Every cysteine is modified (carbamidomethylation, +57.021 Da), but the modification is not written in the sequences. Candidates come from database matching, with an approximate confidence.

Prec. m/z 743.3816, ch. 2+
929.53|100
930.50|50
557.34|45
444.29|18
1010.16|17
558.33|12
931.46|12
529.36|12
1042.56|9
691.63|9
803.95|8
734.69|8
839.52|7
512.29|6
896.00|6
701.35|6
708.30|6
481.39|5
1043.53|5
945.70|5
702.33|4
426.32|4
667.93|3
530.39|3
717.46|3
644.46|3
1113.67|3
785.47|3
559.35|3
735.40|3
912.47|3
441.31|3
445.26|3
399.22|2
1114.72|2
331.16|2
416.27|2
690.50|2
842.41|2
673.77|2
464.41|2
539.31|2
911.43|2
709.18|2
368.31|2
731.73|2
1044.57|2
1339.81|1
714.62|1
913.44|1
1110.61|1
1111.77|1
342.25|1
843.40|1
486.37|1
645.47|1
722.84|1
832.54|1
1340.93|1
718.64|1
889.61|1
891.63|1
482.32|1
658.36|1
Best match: LGAMAIPMGPGNTQK
Assignment confidence: confident, 99%
Modifications: none
Monoisotopic mass: 1484.7480 Da
Error: +0.5 ppm
Explained intensity: 66%
Cleavages seen: 6 of 14
Precursor neutral mass: 1484.749 Da
Labelled peaks: 644.46 is y6, 701.35 is y7 +G, 929.53 is y9 +PM, 1042.56 is y10 +I, 1113.67 is y11 +A, 444.29 is b5, 557.34 is b6 +I, 785.47 is b8 +PM, 842.41 is b9 +G, 1110.61 is b12 +PGN, 912.47 is y9-NH3, 426.32 is b5-H2O, 416.27 is a5, 529.36 is a6, 445.26 is b5 isotope, 558.33 is b6 isotope, 645.47 is y6 isotope, 843.40 is b9 isotope, 913.44 is y9-NH3 isotope, 930.50 is y9 isotope, 1043.53 is y10 isotope, 1114.72 is y11 isotope

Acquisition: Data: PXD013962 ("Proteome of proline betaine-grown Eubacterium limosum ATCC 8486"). Species sampled: Eubacterium limosum. Recorded for this sample: strain: ATCC 8486; material: cells; medium: defined medium with 50 mM proline betaine; treatment: growth substrate proline betaine. Protein cleavage by trypsin. Note that the instrument was Orbitrap Fusion. Expect fragment mass errors of up to 0.5 m/z.